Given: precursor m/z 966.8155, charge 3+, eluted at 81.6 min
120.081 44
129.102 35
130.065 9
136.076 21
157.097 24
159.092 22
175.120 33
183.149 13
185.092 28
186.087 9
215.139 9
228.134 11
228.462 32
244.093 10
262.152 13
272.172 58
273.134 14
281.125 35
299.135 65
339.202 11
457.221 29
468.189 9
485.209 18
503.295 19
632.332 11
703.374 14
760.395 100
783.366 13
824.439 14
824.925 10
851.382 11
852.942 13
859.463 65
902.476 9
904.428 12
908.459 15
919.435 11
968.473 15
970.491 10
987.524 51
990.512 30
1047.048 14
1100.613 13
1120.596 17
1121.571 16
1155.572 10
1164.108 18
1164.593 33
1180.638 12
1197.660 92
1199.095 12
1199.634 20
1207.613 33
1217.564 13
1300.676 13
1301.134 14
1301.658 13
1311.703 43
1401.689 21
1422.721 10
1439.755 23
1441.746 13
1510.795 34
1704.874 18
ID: PSNWSSFIFQGHAQNPLQVGAELQSR
Assignment confidence: 99%
Modified residues: none
Calculated mass: 2897.4209 Da
Precursor error: +1.3 ppm
Explained intensity: 72%
Source protein: Isoform 3 of Myc-associated zinc finger protein (MAZ, P56270-3)
Protein positions: 3-28
Measured neutral mass: 2897.425 Da
Cleavage: one end was not made by the enzyme
Order not fixed by the main ion series: P1-S2, F9-Q10, L23-Q24
Fragment annotation:
175.120: y1
262.152: y2
503.295: y4
632.332: y5
703.374: y6
760.395: y7
859.463: y8
987.524: y9
1100.613: y10
1197.660: y11
1311.703: y12
1439.755: y13
1510.795: y14
824.439: y15++
1704.874: y16
852.942: y16++
990.512: y18++
1047.048: y19++
1120.596: y20++
1164.108: y21++
1207.613: y22++
185.092: b2
299.135: b3
485.209: b4
919.435: b8
851.382: b15++
970.491: y9-NH3
1180.638: y11-NH3
1422.721: y13-NH3
908.459: y17-NH3++
1155.572: y21-NH3++
1199.095: y22-NH3++
281.125: b3-H2O
468.189: b4-NH3
157.097: a2
457.221: a4
186.087: int QG
228.134: int QV
339.202: int PLQ
120.081: imm F
159.092: imm W

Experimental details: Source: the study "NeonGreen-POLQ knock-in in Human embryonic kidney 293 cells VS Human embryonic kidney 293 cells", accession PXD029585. The sample originates from Homo sapiens. Experimental condition: strain: HEK-293T; material: nuclear extract; extract: mNeonGreen-Trap immunoprecipitation. Protease used: trypsin. How were the spectra acquired? On Orbitrap Exploris 480, using HCD.